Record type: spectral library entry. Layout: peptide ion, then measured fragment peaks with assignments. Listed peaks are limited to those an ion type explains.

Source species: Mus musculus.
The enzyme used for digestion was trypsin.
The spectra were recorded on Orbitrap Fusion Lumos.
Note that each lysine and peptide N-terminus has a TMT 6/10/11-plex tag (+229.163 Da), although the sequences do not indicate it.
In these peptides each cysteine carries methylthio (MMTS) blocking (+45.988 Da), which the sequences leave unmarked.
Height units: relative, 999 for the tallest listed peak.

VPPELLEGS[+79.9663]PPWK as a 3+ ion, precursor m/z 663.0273
102.055	217	immonium E
230.170	931	intact tag
301.244	88	a(1)
329.239	242	b(1)
330.207	139	y(3)(2+)
376.275	999	y(1)
378.733	290	y(4)(2+)
413.243	81	y(5)-H3PO4(2+)
437.238	92	int(PPEL)
562.353	149	y(2)
652.385	465	b(4)
659.406	679	y(3)
756.459	167	y(4)
765.470	407	b(5)
829.927	87	y(12)(2+)
878.553	114	b(6)
882.501	136	y(6)-H3PO4
1007.594	131	b(7)
1133.635	84	b(9)-H3PO4
Assignment confidence: very high, 99%

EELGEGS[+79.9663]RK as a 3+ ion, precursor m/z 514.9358
230.170	43	intact tag
266.692	10	y(2)(2+)
329.713	67	y(4)-H3PO4(2+)
359.212	11	b(1)
376.275	17	y(1)
479.287	22	y(7)-H3PO4(2+)
482.276	999	precursor-H3PO4(3+)
488.254	36	b(2)
543.808	12	y(8)-H3PO4(2+)
601.339	16	b(3)
658.360	32	b(4)
759.408	10	a(5)
787.403	37	b(5)
Assignment confidence: very high, 99%

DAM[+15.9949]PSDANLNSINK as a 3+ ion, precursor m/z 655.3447
230.170	796	intact tag
282.108	113	int(PSD-H2O)
300.119	172	int(PSD)
317.202	67	a(1)
376.275	570	y(1)
416.234	163	b(2)
473.292	97	y(2)-NH3
490.318	999	y(2)
499.271	176	b(3)-CH4SO
563.269	825	b(3)
603.402	269	y(3)
690.434	268	y(4)
747.354	84	b(5)
787.454	127	y(5)-NH3
798.378	184	b(6)-CH4SO
804.476	409	y(5)
862.380	229	b(6)
933.417	160	b(7)
983.465	131	b(8)-CH4SO
1047.460	268	b(8)
Assignment confidence: very high, 99%

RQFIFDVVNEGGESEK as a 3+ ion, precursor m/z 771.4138
102.055	24	immonium E
120.081	54	immonium F
230.170	183	intact tag
244.093	37	int(NE)
331.202	24	b(3)(2+)
376.275	235	y(1)
386.271	24	b(1)
387.745	28	b(4)(2+)
461.279	33	b(5)(2+)
497.302	22	b(2)-NH3
505.318	95	y(2)
518.792	999	b(6)(2+)
568.326	215	b(7)(2+)
592.350	244	y(3)
617.860	135	b(8)(2+)
644.372	41	b(3)-NH3
674.882	145	b(9)(2+)
675.382	147	b(9)(2+)+i
721.392	55	y(4)
739.403	49	b(10)(2+)
739.904	86	b(10)(2+)+i
757.455	42	b(4)-NH3
765.741	39	precursor-NH3(3+)
766.073	91	precursor-NH3(3+)+i
767.913	29	b(11)(2+)
768.415	35	b(11)(2+)+i
774.482	34	b(4)
778.413	120	y(5)
796.423	27	b(12)(2+)
835.435	317	y(6)
921.549	25	b(5)
946.466	41	y(7)-H2O
964.476	88	y(7)
1019.549	64	b(6)-NH3
1036.575	274	b(6)
1061.495	31	y(8)-NH3
1078.521	170	y(8)
1118.618	20	b(7)-NH3
1135.645	88	b(7)
1177.587	47	y(9)
1206.717	54	a(8)
1234.712	47	b(8)
1276.655	38	y(10)
Assignment confidence: very high, 99%